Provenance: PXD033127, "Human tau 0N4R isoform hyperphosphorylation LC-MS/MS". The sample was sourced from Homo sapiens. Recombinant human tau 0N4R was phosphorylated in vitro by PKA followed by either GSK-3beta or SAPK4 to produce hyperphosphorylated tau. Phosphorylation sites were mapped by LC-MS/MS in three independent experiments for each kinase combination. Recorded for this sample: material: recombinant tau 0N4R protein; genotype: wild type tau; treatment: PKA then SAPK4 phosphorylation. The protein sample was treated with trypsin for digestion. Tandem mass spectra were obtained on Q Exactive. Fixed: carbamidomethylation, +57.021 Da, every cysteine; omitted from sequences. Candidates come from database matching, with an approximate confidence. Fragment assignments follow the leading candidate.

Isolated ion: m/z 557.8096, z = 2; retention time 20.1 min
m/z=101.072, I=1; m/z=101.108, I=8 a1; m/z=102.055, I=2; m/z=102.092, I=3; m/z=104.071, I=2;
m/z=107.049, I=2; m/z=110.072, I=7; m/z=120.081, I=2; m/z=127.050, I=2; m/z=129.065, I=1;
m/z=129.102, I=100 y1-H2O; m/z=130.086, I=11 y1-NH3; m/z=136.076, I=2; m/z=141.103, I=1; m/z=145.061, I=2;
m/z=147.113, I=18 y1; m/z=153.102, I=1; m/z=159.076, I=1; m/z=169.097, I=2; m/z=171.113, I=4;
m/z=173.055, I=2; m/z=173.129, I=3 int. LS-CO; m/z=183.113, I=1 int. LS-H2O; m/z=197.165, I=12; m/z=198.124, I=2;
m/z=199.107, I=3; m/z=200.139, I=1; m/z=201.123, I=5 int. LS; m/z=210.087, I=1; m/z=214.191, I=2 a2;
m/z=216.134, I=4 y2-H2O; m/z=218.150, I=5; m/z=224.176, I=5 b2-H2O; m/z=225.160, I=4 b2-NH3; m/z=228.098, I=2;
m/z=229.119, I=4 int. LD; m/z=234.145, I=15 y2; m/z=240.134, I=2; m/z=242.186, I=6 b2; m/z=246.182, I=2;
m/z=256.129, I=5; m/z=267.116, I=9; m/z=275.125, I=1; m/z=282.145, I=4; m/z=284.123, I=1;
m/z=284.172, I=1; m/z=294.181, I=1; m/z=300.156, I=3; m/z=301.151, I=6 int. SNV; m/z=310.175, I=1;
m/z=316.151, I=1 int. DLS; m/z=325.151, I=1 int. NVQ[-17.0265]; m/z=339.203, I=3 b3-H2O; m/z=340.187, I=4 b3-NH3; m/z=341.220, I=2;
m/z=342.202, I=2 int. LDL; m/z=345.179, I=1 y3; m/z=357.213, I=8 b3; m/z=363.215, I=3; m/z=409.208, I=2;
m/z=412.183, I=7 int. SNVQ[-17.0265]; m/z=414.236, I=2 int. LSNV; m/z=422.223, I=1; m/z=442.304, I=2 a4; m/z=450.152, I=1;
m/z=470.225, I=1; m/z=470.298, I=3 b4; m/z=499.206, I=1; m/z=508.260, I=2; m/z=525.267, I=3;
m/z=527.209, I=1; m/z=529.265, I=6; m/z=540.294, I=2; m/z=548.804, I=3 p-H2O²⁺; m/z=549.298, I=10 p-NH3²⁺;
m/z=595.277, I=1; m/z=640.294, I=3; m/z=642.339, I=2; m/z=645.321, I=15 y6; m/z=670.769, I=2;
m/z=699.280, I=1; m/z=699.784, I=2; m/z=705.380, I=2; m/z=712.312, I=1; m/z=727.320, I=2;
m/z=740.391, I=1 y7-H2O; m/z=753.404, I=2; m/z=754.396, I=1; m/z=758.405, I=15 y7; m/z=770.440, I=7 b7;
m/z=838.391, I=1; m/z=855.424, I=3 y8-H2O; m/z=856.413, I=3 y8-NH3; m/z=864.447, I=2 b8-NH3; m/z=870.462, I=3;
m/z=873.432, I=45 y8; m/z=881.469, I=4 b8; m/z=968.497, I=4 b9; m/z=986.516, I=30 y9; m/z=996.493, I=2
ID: KLDLSNVQ[-17.0265]SK
Estimated confidence: 70%
Measured neutral mass: 1113.605 Da